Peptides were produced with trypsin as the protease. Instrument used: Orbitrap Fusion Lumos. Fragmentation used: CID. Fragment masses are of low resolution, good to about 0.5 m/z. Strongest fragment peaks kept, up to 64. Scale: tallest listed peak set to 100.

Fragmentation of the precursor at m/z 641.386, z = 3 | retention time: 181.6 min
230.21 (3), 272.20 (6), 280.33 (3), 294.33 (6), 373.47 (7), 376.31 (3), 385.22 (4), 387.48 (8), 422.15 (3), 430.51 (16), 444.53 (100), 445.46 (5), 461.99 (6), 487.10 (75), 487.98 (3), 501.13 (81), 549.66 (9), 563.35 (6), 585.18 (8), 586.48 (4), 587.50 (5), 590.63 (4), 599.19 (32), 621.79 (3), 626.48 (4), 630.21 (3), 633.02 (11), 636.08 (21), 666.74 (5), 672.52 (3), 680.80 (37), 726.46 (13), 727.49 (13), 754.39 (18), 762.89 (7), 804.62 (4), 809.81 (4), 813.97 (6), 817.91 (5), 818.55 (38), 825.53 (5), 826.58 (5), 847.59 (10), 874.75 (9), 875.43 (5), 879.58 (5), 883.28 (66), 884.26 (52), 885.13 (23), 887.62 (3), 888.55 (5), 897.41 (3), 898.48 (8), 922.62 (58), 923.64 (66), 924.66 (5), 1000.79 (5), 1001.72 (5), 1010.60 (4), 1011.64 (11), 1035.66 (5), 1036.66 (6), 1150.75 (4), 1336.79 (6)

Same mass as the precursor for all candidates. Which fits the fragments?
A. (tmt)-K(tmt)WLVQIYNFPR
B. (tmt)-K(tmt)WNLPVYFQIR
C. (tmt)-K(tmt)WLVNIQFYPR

Chosen: B ((tmt)-K(tmt)WNLPVYFQIR). Ion matches (b and y): 8 for A, 19 for B and 7 for C.

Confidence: very strong
Fragment annotation:
563.35  y4
726.46  y5
825.53  y6
922.62  y7
461.99  y7²⁺
1035.66  y8
587.50  b1
294.33  b1²⁺
387.48  b2²⁺
887.62  b3
444.53  b3²⁺
1000.79  b4
501.13  b4²⁺
549.66  b5²⁺
599.19  b6²⁺
680.80  b7²⁺
754.39  b8²⁺
817.91  b9²⁺
874.75  b10²⁺